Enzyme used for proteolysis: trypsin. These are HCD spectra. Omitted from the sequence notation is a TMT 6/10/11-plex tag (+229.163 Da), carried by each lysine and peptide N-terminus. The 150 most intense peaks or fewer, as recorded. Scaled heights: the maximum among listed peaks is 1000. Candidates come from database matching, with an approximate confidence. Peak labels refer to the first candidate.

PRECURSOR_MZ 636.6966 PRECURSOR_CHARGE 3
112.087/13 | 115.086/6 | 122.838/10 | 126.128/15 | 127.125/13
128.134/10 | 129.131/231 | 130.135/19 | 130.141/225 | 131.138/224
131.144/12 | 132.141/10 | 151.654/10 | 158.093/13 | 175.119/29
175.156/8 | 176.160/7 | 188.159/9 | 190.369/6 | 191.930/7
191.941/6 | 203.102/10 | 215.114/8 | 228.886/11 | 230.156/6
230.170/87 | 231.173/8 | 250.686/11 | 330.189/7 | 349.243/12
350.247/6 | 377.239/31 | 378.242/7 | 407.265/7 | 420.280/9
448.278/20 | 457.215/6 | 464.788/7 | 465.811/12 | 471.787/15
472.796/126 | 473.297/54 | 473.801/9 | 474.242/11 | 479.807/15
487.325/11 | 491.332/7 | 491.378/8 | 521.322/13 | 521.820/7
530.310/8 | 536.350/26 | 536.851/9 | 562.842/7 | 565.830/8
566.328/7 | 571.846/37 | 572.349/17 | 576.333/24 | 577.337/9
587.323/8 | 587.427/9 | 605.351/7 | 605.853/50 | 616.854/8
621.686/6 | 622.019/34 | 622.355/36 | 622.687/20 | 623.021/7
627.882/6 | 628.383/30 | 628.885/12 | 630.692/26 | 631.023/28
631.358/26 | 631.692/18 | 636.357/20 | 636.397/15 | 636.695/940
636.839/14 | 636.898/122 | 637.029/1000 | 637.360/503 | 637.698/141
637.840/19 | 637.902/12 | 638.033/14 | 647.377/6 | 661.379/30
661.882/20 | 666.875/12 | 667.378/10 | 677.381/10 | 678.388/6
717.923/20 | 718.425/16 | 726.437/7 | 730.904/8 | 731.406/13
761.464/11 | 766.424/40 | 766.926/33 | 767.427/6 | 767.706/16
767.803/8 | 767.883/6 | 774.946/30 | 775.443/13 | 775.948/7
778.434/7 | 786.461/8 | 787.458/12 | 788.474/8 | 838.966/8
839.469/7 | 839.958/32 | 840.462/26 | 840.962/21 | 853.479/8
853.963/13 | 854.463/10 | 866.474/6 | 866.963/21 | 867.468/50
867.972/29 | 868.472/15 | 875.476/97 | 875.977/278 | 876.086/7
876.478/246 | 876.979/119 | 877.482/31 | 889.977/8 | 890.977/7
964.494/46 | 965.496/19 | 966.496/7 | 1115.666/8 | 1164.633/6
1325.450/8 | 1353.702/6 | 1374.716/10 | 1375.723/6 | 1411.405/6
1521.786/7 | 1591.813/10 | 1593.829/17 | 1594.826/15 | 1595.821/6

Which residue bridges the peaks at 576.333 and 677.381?
gap=101.048; residue=threonine (T); residue mass=101.048

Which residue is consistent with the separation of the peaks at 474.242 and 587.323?
A gap of 113.081 fits leucine or isoleucine (L/I), residue mass 113.084.

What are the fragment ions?
175.119  y1 +R
474.242  y4 +NQG
587.323  y5 +L
472.796  y6^2+ +K
530.310  y7^2+ +D
565.830  y8^2+ +A
666.875  y10^2+ +TT
730.904  y11^2+ +Q
766.424  y12^2+ +A
377.239  b1 +F
448.278  b2 +A
576.333  b3 +Q
677.381  b4 +T
778.434  b5 +T
964.494  b7 +AD
661.379  b8^2+ +K
717.923  b9^2+ +L
774.946  b10^2+ +N
838.966  b11^2+ +Q
158.093  y1-NH3
215.114  y2-NH3
457.215  y4-NH3
349.243  a1
420.280  a2
630.692  precursor-H2O^3+
636.695  precursor^3+
112.087  immonium R-NH3
230.170  whole tag
126.128  tag reporter
127.125  tag reporter
128.134  tag reporter
129.131  tag reporter
130.135  tag reporter
130.141  tag reporter
131.138  tag reporter
131.144  tag reporter
132.141  tag reporter 13C
231.173  whole tag 13C
350.247  a1 13C
378.242  b1 13C
473.297  y6^2+ 13C
473.801  y6^2+ 13C2
566.328  y8^2+ 13C
577.337  b3 13C
631.023  precursor-H2O^3+ 13C
631.358  precursor-H2O^3+ 13C2
631.692  precursor-H2O^3+ 13C3
637.029  precursor^3+ 13C
637.360  precursor^3+ 13C2
637.698  precursor^3+ 13C3
661.882  b8^2+ 13C
667.378  y10^2+ 13C
678.388  b4 13C
718.425  b9^2+ 13C
731.406  y11^2+ 13C
766.926  y12^2+ 13C
767.427  y12^2+ 13C2
775.443  b10^2+ 13C
775.948  b10^2+ 13C2
839.469  b11^2+ 13C
965.496  b7 13C
966.496  b7 13C2

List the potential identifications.
FAQTTADKLNQGR
Est. probability: 99%

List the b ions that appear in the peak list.
b1, b2, b3, b4, b5, b7, b8, b9, b10 and b11.

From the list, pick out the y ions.
y1, y4, y5, y6, y7, y8, y10, y11 and y12.

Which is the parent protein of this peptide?
L,D-transpeptidase/peptidoglycan binding protein (CYJ91_10400, A0AAP8J058), residues 130 to 142 (not unique: other genes encoding it, 2).